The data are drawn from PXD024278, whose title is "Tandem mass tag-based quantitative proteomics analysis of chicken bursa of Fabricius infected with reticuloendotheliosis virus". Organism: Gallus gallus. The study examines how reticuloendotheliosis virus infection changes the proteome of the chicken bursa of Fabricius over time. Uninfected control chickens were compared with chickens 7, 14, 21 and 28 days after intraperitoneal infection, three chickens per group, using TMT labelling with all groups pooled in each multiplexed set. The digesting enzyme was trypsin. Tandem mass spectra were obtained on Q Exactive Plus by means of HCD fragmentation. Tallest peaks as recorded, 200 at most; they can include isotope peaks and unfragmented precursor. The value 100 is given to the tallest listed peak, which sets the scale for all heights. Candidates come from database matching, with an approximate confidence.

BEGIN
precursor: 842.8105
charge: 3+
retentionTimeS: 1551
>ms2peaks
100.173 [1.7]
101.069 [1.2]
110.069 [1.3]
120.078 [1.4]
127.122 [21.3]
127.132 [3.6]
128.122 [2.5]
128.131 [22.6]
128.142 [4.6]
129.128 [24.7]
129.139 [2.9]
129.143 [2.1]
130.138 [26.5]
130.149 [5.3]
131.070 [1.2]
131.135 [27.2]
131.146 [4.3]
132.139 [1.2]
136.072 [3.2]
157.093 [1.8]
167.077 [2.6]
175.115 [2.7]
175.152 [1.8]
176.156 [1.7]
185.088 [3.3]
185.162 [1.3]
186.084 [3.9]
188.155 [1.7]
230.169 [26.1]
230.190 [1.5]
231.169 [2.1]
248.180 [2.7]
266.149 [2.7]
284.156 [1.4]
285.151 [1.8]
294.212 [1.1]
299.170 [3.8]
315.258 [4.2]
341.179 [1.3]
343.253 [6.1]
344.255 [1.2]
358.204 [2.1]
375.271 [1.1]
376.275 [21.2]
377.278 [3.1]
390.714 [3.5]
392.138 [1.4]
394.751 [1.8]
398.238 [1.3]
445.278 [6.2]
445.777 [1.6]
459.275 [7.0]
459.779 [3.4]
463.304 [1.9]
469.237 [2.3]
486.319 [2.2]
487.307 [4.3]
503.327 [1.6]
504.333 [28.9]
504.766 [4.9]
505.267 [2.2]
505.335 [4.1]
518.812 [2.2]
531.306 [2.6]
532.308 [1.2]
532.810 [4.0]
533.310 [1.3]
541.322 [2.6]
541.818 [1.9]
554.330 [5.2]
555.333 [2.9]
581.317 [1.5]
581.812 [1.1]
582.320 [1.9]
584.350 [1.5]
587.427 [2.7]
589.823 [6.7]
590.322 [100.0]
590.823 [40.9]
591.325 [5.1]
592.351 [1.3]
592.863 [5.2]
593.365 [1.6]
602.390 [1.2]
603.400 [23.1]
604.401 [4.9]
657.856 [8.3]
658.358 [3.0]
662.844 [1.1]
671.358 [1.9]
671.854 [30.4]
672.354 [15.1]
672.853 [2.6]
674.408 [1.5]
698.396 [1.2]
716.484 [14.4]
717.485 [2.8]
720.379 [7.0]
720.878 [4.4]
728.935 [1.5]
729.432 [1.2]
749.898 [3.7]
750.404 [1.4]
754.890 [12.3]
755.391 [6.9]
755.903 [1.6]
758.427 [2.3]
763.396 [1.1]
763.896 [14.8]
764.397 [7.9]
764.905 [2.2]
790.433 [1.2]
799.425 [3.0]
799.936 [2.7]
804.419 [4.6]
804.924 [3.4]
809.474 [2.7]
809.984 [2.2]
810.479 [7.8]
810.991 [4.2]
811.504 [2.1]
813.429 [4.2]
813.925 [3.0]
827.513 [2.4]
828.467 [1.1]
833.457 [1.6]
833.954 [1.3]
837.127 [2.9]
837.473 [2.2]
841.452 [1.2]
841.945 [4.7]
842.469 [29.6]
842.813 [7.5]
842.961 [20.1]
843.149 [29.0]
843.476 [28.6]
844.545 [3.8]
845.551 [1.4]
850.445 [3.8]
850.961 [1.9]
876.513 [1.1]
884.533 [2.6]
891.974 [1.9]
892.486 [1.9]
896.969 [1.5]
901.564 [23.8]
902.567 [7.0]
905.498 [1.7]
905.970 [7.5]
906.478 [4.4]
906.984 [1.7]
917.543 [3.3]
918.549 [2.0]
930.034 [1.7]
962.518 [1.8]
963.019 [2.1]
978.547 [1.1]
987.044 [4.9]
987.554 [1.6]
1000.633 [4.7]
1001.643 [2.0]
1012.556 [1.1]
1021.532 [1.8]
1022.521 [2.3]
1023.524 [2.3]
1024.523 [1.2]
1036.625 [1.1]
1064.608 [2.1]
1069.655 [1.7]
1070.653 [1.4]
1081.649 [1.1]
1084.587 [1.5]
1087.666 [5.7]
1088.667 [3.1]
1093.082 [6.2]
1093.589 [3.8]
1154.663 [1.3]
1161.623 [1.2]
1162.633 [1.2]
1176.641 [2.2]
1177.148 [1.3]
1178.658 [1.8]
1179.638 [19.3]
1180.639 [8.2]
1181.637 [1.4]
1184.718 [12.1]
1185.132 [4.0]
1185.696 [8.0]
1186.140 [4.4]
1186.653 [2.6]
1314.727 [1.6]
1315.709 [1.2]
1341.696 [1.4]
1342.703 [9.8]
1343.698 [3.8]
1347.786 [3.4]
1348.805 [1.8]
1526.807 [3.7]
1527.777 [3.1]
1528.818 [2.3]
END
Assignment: (+229.16)-K(+229.16)SNEFDYPSVGQLVQK(+229.16)
Confidence in the match: firm, 99%
Mods: a TMT 6/10/11-plex tag on the N-terminus, a TMT 6/10/11-plex tag on K1 and a TMT 6/10/11-plex tag on K16
Molecular formula: C106[13C]12H187N24[15N]3O33
Error: -0.1 ppm
Explained intensity: 67%
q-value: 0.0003
Neutral mass: 2525.410 Da
Residues whose order the peaks leave open: S2-N3
What each peak is: 101.069 Q immonium, 120.078 F immonium, 127.122 reporter ion, 127.132 reporter ion, 128.122 reporter ion, 128.131 reporter ion, 128.142 reporter ion, 129.128 reporter ion, 129.139 reporter ion, 129.143 reporter ion, 130.138 reporter ion, 130.149 reporter ion, 131.135 reporter ion, 131.146 reporter ion, 132.139 reporter ion isotope, 230.169 cleaved tag, 299.170 int(GQL), 341.179 int(PSVG), 376.275 y1, 377.278 y1 isotope, 394.751 b3²⁺, 398.238 int(VGQL), 459.275 b4²⁺, 459.779 b4²⁺ isotope, 469.237 int(PSVGQ), 486.319 y2-H2O, 487.307 y2-NH3, 504.333 y2, 505.335 y2 isotope, 532.810 b5²⁺, 533.310 b5²⁺ isotope, 581.317 b6-H2O²⁺, 581.812 b6-NH3²⁺, 582.320 int(PSVGQL), 584.350 y9-NH3²⁺, 587.427 b1, 590.322 b6²⁺, 590.823 b6²⁺ isotope, 591.325 b6²⁺ 2nd isotope, 592.863 y9²⁺, 593.365 y9²⁺ isotope, 603.400 y3, 604.401 y3 isotope, 662.844 b7-H2O²⁺, 671.854 b7²⁺, 672.354 b7²⁺ isotope, 672.853 b7²⁺ 2nd isotope, 716.484 y4, 717.485 y4 isotope, 720.379 b8²⁺, 720.878 b8²⁺ isotope, 754.890 b9-H2O²⁺, 755.391 b9-H2O²⁺ isotope, 763.896 b9²⁺, 764.397 b9²⁺ isotope, 764.905 b9²⁺ 2nd isotope, 804.419 b10-H2O²⁺, 804.924 b10-H2O²⁺ isotope, 813.429 b10²⁺, 813.925 b10²⁺ isotope, 827.513 y5-NH3, 837.127 parent-NH3³⁺, 842.813 parent³⁺, 844.545 y5, 845.551 y5 isotope, 884.533 y6-NH3, 896.969 b12-H2O²⁺, 901.564 y6, 902.567 y6 isotope, 905.970 b12²⁺, 906.478 b12²⁺ isotope, 906.984 b12²⁺ 2nd isotope, 917.543 b4, 918.549 b4 isotope, 962.518 b13²⁺, 963.019 b13²⁺ isotope, 1000.633 y7, 1001.643 y7 isotope, 1064.608 b5, 1069.655 y8-H2O, 1070.653 y8-H2O isotope, 1087.666 y8, 1088.667 y8 isotope, 1161.623 b6-H2O, 1162.633 b6-H2O isotope, 1179.638 b6, 1180.639 b6 isotope, 1181.637 b6 2nd isotope, 1184.718 y9, 1342.703 b7, 1343.698 b7 isotope, 1347.786 y10